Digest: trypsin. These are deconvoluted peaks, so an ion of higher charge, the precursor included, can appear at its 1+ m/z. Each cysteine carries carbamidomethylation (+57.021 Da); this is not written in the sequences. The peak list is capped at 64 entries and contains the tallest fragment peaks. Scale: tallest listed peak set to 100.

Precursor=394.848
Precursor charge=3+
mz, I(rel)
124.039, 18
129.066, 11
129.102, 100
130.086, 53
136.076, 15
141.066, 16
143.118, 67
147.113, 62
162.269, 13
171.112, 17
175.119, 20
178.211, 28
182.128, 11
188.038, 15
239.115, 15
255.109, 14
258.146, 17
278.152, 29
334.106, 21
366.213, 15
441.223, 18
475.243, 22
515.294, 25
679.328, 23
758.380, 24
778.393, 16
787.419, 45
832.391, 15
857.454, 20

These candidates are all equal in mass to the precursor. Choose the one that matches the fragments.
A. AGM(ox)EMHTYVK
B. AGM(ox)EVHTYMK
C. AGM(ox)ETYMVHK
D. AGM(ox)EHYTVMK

B
b and y ions matched to peaks: 3 for A, 6 for B, 3 for C and 4 for D.

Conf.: almost certain, 99%
Ion assignments:
147.113 → y1+
278.152 → y2+
441.223 → y3+
679.328 → y5+
778.393 → y6+
129.066 → b2+
129.102 → y1-H2O+
130.086 → y1-NH3+
334.106 → internal GM(ox)E
136.076 → immonium Y